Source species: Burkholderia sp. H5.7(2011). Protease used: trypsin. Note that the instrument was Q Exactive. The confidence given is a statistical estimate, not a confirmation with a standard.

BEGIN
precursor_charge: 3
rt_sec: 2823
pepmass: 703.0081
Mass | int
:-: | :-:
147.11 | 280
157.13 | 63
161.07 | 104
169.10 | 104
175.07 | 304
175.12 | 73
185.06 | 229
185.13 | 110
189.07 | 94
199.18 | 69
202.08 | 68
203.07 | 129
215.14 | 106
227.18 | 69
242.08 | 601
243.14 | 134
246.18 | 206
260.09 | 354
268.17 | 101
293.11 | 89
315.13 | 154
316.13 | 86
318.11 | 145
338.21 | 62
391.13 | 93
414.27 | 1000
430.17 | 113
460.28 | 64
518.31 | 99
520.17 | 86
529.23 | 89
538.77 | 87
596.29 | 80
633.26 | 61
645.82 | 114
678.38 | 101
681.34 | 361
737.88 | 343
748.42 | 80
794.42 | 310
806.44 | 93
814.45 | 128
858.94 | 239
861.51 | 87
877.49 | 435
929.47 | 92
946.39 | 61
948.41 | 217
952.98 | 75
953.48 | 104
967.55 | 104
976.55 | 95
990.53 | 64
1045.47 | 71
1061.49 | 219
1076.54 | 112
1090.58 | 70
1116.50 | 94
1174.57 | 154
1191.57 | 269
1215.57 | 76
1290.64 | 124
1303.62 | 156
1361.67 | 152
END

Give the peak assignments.
147.11 (y1 +K), 246.18 (y2 +V), 414.27 (y4 +PA), 814.45 (y7 +ERD), 929.47 (y8 +D), 1076.54 (y9 +F), 538.77 (y9^2), 1191.57 (y10 +D), 596.29 (y10^2), 1290.64 (y11 +V), 645.82 (y11^2), 1361.67 (y12 +A), 681.34 (y12^2), 737.88 (y13^2 +L), 794.42 (y14^2 +L), 858.94 (y15^2 +E), 952.98 (y17^2 +GM), 203.07 (b2 +DS), 260.09 (b3 +G), 391.13 (b4 +M), 520.17 (b5 +E), 633.26 (b6 +L), 185.06 (b2-H2O), 242.08 (b3-H2O), 175.07 (a2), 157.13 (internal-LA-CO), 161.07 (internal-GM-CO), 169.10 (internal-PA), 185.13 (internal-LA), 189.07 (internal-GM), 199.18 (internal-LL-CO), 215.14 (internal-EL-CO), 227.18 (internal-LL), 243.14 (internal-EL), 268.17 (internal-PAV), 318.11 (internal-GME), 953.48 (y17^2 13C)

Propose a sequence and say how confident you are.
DSGMELLAVDFDERDPAVK (0.99)

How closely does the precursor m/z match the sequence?
Using the theoretical m/z of 703.0053, one obtains an error of +4.0 ppm.

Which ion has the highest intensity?
The signal at m/z 414.27 is annotated y4: the last 4 residues (PAVK), charge 1+.

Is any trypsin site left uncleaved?
1 altogether: after R14.

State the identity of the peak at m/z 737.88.
The peak at m/z 737.88 is the ion y13^2, which here means the last 13 residues (LAVDFDERDPAVK), charge 2+.